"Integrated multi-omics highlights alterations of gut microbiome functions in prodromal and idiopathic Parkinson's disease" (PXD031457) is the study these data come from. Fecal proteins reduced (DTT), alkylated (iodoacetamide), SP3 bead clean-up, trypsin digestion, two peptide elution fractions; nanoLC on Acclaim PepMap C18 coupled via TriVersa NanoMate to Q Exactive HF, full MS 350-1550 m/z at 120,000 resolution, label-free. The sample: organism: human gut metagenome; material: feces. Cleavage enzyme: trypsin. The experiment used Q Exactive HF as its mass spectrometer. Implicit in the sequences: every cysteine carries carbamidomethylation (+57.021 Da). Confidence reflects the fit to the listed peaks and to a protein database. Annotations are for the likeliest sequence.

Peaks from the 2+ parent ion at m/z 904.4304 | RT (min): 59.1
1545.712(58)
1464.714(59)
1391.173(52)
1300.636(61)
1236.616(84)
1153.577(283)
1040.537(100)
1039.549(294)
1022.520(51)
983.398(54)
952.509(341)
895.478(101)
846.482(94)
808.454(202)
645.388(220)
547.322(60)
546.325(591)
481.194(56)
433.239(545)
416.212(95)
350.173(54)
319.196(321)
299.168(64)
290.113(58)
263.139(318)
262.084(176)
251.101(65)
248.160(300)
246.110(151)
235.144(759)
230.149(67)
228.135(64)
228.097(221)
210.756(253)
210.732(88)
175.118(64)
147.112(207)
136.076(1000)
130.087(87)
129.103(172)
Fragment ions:
ion	m/z
y1 +K	147.112
y2 +T	248.160
y3 +A	319.196
y4 +N	433.239
y5 +L	546.325
y6 +V	645.388
y7 +Y	808.454
y8 +S	895.478
y9 +G	952.509
y10 +S	1039.549
y11 +N	1153.577
y12 +M(ox)	1300.636
y15 +SGT	1545.712
b2 +VY	263.139
b3 +S	350.173
y1-H2O	129.103
y1-NH3	130.087
y2-H2O	230.149
y4-NH3	416.212
y10-NH3	1022.520
y12-CH4SO	1236.616
b10-NH3	983.398
a2	235.144
int(SGT-H2O)	228.097
int(LN)	228.135
int(SGT)	246.110
int(YS)	251.101
int(M(ox)N)	262.084
int(LNA)	299.168
immonium Y	136.076
y5+i	547.322
y10+i	1040.537
Suggested sequence: VYSGTM(ox)NSGSYVLNATK
Estimated confidence: 0.99
Precursor mass error: +0.2 ppm
Explained intensity: 91%
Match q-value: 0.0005
Neutral mass: 1806.846 Da
Residues the ladder does not order: V1-Y2, G4-T5